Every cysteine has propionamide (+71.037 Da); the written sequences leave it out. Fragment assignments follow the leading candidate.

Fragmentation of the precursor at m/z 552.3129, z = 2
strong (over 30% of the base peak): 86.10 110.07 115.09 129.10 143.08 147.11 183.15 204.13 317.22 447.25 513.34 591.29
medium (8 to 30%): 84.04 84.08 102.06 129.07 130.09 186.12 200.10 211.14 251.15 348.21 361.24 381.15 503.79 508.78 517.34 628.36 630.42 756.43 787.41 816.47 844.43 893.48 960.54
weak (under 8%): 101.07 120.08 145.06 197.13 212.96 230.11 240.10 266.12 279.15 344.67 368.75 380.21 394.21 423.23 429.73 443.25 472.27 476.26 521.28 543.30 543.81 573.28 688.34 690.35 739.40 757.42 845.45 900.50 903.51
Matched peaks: 147.11: y1, 204.13: y2, 317.22: y3, 513.34: y5, 628.36: y6, 756.43: y7, 893.48: y8, 447.25: y8^2, 503.79: y9^2, 211.14: b2, 348.21: b3, 476.26: b4, 591.29: b5, 688.34: b6, 344.67: b6^2, 787.41: b7, 394.21: b7^2, 900.50: b8, 129.10: y1-H2O, 130.09: y1-NH3, 186.12: y2-H2O, 739.40: y7-NH3, 573.28: b5-H2O, 183.15: a2, 543.30: precursor-H2O^2, 197.13: PV internal, 251.15: LH internal, 266.12: HQ internal, 381.15: HQD internal, 84.04: imm(Q-NH3), 84.08: imm(K-NH3), 86.10: imm(L/I), 101.07: imm(Q), 110.07: imm(H)
Peptide: PLHQDPVLGK (confident, 99%)
Calculated monoisotopic mass: 1102.6135 Da
Mass error: -2.0 ppm
Share of listed intensity explained: 70%
Protein: Cubilin (CUBN, F1MKV7)
Location: 651-660
Measured neutral mass: 1102.611 Da
Peptide ends: one end was not made by the enzyme
Order not shown by the fragments: none

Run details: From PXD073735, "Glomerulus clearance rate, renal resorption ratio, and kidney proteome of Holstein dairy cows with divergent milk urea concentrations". In terms of species, the sample is from Bos taurus. Sample conditions: strain: German Holstein; material: kidney cortex and medulla; medium: total mixed ration, 15% crude protein. The proteins were cleaved with trypsin. Which instrument? Q Exactive HF.